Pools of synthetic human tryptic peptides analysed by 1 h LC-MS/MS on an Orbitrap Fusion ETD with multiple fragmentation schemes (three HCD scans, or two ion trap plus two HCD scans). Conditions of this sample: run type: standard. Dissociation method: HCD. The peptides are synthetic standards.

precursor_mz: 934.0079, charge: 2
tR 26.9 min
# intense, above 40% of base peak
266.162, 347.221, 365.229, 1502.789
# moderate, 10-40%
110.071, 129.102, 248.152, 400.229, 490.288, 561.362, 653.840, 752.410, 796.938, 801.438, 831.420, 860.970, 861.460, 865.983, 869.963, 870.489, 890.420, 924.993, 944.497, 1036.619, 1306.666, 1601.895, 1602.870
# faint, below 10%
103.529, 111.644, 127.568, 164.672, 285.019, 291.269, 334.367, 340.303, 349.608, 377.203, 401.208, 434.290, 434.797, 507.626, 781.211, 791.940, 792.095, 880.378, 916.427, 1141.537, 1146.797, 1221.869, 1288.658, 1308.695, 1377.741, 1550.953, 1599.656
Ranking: {"HKVPVPQHLPEDLTEK": 0.99}
Calculated monoisotopic mass: 1865.9999 Da; Mass error: +0.7 ppm; Intensity explained: 64%; Order not shown by the fragments: H1-K2, P4-V5, P6-H8, P10-D12, T14-E15
Fragment assignments:
ion	m/z
y3	377.203
y4	490.288
y7	831.420
y8	944.497
y11	1306.666
y11^2	653.840
y13	1502.789
y14^2	801.438
b2	266.162
b3	365.229
b5	561.362
b9	1036.619
b12	1377.741
b15^2	860.970
y1-18	129.102
y11-18	1288.658
b2-18	248.152
b3-18	347.221
prec-18^2	924.993
imm(H)	110.071